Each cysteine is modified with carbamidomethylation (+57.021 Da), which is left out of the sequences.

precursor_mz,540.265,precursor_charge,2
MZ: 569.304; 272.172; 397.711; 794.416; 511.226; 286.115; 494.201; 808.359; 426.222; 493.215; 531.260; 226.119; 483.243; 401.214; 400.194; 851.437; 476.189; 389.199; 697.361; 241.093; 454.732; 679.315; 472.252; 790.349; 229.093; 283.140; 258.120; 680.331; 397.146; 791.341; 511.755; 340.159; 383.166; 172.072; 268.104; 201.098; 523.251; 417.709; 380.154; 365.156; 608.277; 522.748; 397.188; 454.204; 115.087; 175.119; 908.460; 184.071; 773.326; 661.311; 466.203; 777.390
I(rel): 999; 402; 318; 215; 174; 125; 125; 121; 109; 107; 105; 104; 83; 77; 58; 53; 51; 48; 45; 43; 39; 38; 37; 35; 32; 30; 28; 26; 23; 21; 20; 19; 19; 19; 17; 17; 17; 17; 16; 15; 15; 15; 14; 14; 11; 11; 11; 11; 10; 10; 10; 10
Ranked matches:
- GGGGGPQPAEPR - almost certain, 99%
Monoisotopic mass: 1078.5156 Da | Matched intensity: 93% | Backbone bonds with an ion: 11 of 11 | Measured neutral mass: 1078.515 Da
Annotated peaks:
172.072	b3
175.119	y1
201.098	a4
226.119	int. PQ
229.093	b4
258.120	a5
268.104	b5-H2O
272.172	y2
283.140	int. GPQ
286.115	b5
340.159	int. GGPQ
365.156	b6-H2O
383.166	b6
389.199	y7-NH3^2
397.711	y7^2
401.214	y3
417.709	y8-NH3^2
426.222	y8^2
454.732	y9^2
472.252	y4
483.243	y10^2
493.215	b7-H2O
494.201	b7-NH3
511.226	b7
511.755	y11^2
523.251	int. PQPAE
531.260	prec-H2O^2
569.304	y5
608.277	b8
661.311	b9-H2O
679.315	b9
680.331	y6-NH3
697.361	y6
777.390	y7-NH3
790.349	b10-H2O
794.416	y7
808.359	b10
851.437	y8
908.460	y9

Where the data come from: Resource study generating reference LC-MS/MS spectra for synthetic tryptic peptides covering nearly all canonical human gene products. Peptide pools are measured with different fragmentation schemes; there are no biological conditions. Experimental condition: run type: standard. Method used for fragmentation: HCD. These are synthetic peptides, not a digest.